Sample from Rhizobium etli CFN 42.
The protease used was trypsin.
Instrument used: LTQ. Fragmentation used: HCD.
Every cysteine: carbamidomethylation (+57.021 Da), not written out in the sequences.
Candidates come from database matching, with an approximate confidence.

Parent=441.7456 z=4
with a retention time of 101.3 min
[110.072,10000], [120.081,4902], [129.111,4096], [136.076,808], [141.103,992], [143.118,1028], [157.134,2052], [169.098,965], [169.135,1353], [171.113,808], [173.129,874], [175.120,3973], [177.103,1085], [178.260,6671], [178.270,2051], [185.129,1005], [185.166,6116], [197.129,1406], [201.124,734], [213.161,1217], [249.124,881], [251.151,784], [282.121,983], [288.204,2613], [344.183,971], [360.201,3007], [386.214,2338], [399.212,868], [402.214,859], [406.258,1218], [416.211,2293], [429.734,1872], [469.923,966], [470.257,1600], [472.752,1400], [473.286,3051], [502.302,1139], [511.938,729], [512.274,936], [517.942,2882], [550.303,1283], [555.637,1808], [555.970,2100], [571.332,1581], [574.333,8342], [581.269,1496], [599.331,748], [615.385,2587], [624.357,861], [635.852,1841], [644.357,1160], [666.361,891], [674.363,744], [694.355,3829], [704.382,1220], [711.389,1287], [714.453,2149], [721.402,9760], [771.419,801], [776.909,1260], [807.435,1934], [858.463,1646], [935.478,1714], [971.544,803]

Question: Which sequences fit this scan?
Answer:
  VLGSHEGILHFTIGQR, probability 0.99

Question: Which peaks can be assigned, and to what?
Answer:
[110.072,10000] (immonium H), [120.081,4902] (immonium F), [129.111,4096] (?), [136.076,808] (?), [141.103,992] (?), [143.118,1028] (int LG-CO), [157.134,2052] (?), [169.098,965] (?), [169.135,1353] (?), [171.113,808] (int LG), [173.129,874] (?), [175.120,3973] (y1), [177.103,1085] (?), [178.260,6671] (?), [178.270,2051] (?), [185.129,1005] (?), [185.166,6116] (a2), [197.129,1406] (?), [201.124,734] (?), [213.161,1217] (b2), [249.124,881] (int FT), [251.151,784] (int LH), [282.121,983] (int GSH), [288.204,2613] (?), [344.183,971] (?), [360.201,3007] (y3), [386.214,2338] (?), [399.212,868] (?), [402.214,859] (?), [406.258,1218] (?), [416.211,2293] (?), [429.734,1872] (y7 2+), [469.923,966] (y12 3+), [470.257,1600] (y12 3+ isotope), [472.752,1400] (?), [473.286,3051] (y4), [502.302,1139] (?), [511.938,729] (?), [512.274,936] (?), [517.942,2882] (y14 3+), [550.303,1283] (?), [555.637,1808] (y15 3+), [555.970,2100] (y15 3+ isotope), [571.332,1581] (y10 2+), [574.333,8342] (y5), [581.269,1496] (?), [599.331,748] (?), [615.385,2587] (?), [624.357,861] (?), [635.852,1841] (y11 2+), [644.357,1160] (?), [666.361,891] (?), [674.363,744] (?), [694.355,3829] (?), [704.382,1220] (y12 2+), [711.389,1287] (?), [714.453,2149] (?), [721.402,9760] (y6), [771.419,801] (?), [776.909,1260] (?), [807.435,1934] (?), [858.463,1646] (y7), [935.478,1714] (?), [971.544,803] (y8)

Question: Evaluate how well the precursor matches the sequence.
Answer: With a calculated m/z of 441.7442, the error comes to +3.1 ppm.

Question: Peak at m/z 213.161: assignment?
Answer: It is b2 at m/z 213.161: the first 2 residues (VL), charge 1+.

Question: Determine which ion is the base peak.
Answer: It is immonium H at m/z 110.072: the immonium ion of histidine.

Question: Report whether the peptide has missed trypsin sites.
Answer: No missed sites.